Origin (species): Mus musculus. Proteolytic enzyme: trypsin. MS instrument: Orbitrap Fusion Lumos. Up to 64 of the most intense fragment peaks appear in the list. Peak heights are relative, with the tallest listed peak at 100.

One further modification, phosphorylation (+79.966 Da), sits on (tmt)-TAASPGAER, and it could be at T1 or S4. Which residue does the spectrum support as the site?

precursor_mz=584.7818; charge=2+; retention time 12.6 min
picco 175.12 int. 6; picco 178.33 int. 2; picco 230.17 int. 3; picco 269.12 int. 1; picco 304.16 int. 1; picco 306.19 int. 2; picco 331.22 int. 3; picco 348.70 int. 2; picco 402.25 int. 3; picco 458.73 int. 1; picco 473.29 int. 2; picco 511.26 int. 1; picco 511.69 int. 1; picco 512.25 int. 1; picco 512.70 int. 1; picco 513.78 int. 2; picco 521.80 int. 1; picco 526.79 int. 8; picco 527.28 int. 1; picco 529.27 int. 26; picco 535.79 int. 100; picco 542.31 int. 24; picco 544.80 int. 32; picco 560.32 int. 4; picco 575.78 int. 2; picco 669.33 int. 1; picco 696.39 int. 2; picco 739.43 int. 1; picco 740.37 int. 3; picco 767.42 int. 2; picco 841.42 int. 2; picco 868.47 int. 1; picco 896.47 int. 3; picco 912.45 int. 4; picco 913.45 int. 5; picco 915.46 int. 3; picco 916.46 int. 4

Modification site S4, peptide (tmt)-TAAS(ph)PGAER. There is a fit between b1 at 331.22, b2 at 402.25 and b3 at 473.29 and S4, and none between b1 at 331.22, b2 at 402.25 and b3 at 473.29 and T1.

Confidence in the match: 0.99
Peak annotations: y1 +R 175.12 | y2 +E 304.16 | y5 +PGA 529.27 | b1 +(tmt)-T 331.22 | b2 +A 402.25 | b3 +A 473.29 | y5-H2O 511.26 | y5-NH3 512.25 | y7-H3PO4 669.33 | y8-H3PO4 740.37 | b4-H3PO4 542.31 | b6-H3PO4 696.39 | b7-H3PO4 767.42 | b8-H3PO4 896.47 | prec-H3PO4++ 535.79 | prec-H2O++ 575.78 | tag ion 230.17